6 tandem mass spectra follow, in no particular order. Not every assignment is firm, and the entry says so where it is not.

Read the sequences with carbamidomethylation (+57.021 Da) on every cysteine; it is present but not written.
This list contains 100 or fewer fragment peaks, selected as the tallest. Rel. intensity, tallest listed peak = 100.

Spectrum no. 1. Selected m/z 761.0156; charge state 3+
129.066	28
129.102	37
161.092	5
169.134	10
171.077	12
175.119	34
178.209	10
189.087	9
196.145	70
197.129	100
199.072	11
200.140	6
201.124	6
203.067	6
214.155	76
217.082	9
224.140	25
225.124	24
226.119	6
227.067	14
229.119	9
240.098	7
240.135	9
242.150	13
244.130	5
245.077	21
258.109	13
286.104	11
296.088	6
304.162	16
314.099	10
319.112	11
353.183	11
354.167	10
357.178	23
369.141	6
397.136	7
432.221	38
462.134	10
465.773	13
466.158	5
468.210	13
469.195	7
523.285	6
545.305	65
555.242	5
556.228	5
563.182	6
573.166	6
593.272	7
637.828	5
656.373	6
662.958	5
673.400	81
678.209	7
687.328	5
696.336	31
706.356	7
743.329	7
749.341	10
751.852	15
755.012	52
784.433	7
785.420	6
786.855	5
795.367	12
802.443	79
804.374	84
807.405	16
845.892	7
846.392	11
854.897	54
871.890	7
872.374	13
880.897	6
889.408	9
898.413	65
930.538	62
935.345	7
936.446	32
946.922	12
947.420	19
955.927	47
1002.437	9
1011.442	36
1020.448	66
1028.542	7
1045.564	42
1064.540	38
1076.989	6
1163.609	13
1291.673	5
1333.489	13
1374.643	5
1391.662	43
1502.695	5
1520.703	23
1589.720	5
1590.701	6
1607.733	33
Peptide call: unknown
Observed mass: 2280.025 Da

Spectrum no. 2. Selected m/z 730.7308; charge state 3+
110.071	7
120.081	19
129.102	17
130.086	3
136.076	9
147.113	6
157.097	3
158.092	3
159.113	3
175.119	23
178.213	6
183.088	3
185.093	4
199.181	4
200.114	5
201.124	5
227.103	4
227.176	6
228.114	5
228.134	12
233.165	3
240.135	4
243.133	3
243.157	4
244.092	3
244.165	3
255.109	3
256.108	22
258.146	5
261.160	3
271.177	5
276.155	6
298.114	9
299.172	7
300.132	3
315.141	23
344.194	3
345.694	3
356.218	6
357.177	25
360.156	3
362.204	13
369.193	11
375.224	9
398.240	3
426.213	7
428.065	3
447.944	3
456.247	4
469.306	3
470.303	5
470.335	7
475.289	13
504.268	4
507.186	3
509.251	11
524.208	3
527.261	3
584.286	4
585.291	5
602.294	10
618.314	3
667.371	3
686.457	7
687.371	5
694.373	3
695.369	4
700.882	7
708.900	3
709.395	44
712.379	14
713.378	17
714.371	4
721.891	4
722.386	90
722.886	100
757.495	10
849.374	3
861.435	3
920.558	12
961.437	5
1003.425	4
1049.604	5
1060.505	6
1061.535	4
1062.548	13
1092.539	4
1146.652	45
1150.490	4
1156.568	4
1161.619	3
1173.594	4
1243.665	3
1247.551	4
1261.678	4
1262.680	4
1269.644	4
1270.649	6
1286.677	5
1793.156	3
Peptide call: no reliable match
Observed mass: 2189.171 Da

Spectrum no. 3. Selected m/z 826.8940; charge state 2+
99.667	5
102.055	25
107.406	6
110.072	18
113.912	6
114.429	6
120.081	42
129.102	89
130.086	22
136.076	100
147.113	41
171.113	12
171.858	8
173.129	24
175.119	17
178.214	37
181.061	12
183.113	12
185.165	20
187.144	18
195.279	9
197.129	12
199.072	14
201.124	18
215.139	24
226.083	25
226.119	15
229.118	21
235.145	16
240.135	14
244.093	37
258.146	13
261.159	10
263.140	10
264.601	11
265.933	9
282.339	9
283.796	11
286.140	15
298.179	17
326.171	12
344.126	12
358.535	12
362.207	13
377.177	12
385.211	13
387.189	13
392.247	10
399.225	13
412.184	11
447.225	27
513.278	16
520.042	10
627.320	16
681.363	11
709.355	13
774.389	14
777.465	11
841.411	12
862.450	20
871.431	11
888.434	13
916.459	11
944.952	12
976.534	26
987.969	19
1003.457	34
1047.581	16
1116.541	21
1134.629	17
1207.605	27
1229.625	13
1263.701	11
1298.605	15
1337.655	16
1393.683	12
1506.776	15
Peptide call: (+42.01)-ITS(+79.97)ILDNFNHQTK
Posterior probability: 0.60
Lower-ranked matches: (+42.01)-IT(+79.97)SILDNFNHQTK (0.35)
Positional isomers that this scan does not fully resolve.
Observed mass: 1651.773 Da
Peak annotations under the best match: y1 (147.113), y4 (513.278), y5 (627.320), y6 (774.389), y7 (888.434), y8 (1003.457), y9 (1116.541), y10 (1229.625), y1-18 (129.102), y1-17 (130.086), b3-98 (326.171), imm(H) (110.072), imm(F) (120.081)

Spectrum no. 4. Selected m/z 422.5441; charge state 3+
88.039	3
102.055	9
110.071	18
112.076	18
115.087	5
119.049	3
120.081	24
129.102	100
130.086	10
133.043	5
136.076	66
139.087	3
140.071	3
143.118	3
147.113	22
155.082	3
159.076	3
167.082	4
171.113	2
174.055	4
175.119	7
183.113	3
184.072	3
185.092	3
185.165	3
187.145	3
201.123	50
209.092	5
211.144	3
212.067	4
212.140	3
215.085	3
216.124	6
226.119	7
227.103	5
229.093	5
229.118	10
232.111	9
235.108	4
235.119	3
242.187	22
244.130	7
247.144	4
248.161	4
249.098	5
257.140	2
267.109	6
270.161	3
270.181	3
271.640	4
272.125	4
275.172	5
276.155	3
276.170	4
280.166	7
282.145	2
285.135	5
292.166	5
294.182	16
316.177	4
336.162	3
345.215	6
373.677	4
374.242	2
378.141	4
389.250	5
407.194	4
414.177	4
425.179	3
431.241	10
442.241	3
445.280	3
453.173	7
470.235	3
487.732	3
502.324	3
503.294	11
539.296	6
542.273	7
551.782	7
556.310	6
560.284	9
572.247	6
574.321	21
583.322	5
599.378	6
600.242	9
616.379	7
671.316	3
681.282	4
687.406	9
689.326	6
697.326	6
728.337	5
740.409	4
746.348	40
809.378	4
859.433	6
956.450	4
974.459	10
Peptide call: YKDLY(+79.97)VSGLK
Posterior probability: 0.98
Lower-ranked matches: -
Backbone bonds with an ion: 5 of 9
Observed mass: 1264.610 Da
Peak annotations: y1 (147.113), y6 (746.348), y6^2 (373.677), y7 (859.433), y8 (974.459), y8^2 (487.732), y9^2 (551.782), b2 (292.166), b3 (407.194), y1-18 (129.102), y1-17 (130.086), y2-18 (242.187), y6-18 (728.337), y8-18 (956.450), int VSG-18 (226.119), int VSG (244.130), int KDLY(+79.97) (600.242), imm(D) (88.039), imm(Y) (136.076)

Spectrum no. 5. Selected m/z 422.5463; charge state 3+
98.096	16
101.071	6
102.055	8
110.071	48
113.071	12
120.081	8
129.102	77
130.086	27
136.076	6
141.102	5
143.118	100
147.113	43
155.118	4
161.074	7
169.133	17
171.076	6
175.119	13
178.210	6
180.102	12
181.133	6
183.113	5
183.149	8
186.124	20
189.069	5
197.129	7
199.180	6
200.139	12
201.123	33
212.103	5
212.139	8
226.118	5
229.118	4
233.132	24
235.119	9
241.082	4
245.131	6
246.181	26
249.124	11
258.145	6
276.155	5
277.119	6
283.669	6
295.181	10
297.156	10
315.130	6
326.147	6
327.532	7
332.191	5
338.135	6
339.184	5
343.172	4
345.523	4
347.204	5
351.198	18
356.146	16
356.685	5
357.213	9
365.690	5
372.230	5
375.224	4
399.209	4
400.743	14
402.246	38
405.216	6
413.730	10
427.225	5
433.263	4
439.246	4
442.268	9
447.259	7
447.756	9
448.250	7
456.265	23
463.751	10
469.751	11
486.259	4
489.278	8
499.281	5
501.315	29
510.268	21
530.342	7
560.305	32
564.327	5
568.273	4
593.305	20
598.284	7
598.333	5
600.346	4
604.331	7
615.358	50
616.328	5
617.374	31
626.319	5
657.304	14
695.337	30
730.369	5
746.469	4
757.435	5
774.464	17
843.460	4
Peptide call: no peptide assigned
Observed mass: 1264.617 Da

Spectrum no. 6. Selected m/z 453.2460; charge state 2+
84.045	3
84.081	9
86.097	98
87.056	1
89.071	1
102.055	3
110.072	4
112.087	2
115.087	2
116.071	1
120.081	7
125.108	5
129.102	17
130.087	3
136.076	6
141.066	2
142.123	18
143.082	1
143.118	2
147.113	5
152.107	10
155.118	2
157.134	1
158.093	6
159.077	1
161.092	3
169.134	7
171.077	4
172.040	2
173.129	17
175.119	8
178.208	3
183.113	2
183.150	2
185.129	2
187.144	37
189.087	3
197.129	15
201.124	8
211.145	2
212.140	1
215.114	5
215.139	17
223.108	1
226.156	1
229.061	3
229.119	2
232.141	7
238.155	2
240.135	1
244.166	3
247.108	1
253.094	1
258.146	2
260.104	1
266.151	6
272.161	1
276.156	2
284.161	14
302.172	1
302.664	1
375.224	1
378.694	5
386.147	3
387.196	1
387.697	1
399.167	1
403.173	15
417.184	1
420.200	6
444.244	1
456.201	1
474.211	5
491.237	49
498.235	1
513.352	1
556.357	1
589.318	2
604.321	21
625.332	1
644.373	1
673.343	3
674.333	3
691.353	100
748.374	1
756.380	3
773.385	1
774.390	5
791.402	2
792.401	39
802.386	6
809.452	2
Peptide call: LTLLT(+79.97)HK
Posterior probability: 0.98
Lower-ranked matches: -
Backbone bonds with an ion: 3 of 6
Observed mass: 904.477 Da
Peak annotations: y1 (147.113), y5 (691.353), y6 (792.401), b2 (215.139), y1-18 (129.102), y1-17 (130.087), y5-18 (673.343), y5-17 (674.333), y6-18 (774.390), y6-18^2 (387.697), b2-18 (197.129), a2 (187.144), precursor-18^2 (444.244), imm(K-17) (84.081), imm(L/I) (86.097), imm(H) (110.072)

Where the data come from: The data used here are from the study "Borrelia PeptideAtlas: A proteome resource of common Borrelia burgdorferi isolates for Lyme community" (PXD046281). In terms of species, the sample is from Borreliella burgdorferi.